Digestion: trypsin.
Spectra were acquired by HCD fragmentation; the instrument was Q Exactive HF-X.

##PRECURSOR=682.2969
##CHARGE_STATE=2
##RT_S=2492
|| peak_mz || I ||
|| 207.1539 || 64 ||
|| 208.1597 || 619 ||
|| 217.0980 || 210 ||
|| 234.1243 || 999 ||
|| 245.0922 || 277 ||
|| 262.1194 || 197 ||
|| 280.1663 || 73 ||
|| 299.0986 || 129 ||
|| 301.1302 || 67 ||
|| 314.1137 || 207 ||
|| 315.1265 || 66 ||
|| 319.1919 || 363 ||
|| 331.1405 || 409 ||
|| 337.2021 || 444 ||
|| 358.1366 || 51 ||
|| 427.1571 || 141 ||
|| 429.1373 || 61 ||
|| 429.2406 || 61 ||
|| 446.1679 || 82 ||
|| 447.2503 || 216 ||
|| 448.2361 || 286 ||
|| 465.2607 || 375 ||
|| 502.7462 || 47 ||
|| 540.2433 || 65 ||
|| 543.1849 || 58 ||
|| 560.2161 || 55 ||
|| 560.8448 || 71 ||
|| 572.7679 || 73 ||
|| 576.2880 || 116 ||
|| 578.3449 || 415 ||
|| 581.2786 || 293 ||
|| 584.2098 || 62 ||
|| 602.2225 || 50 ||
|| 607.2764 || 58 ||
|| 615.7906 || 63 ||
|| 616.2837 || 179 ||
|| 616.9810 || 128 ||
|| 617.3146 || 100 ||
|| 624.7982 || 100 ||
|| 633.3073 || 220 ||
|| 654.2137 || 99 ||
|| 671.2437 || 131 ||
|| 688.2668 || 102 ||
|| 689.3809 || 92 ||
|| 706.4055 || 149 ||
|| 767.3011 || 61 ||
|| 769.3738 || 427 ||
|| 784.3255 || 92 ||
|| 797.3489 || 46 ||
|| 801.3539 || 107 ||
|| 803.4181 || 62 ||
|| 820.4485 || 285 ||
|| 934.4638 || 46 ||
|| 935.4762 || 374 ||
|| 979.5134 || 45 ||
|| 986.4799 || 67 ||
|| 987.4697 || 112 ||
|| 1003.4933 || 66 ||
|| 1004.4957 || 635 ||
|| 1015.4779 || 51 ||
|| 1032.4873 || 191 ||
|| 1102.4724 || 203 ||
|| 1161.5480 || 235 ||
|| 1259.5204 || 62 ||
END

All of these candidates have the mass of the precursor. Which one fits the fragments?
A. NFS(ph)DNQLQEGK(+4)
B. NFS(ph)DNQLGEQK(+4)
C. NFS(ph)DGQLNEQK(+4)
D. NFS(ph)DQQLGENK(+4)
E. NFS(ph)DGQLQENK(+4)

Result: A, NFS(ph)DNQLQEGK(+4). b and y ions matched to peaks: 9 for A, 7 for B, 4 for C, 4 for D and 4 for E.

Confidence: high
Fragment annotation: 208.1597 [y2], 337.2021 [y3], 465.2607 [y4], 578.3449 [y5], 706.4055 [y6], 820.4485 [y7], 935.4762 [y8], 1102.4724 [y9], 262.1194 [b2], 319.1919 [y3-H2O], 447.2503 [y4-H2O], 448.2361 [y4-NH3], 689.3809 [y6-NH3], 803.4181 [y7-NH3], 1004.4957 [y9-H3PO4], 576.2880 [y10-H3PO4^2+], 245.0922 [b2-NH3], 331.1405 [b3-H3PO4], 446.1679 [b4-H3PO4], 560.2161 [b5-H3PO4], 688.2668 [b6-H3PO4], 801.3539 [b7-H3PO4], 234.1243 [a2], 633.3073 [p-H3PO4^2+], 358.1366 [DNQ internal]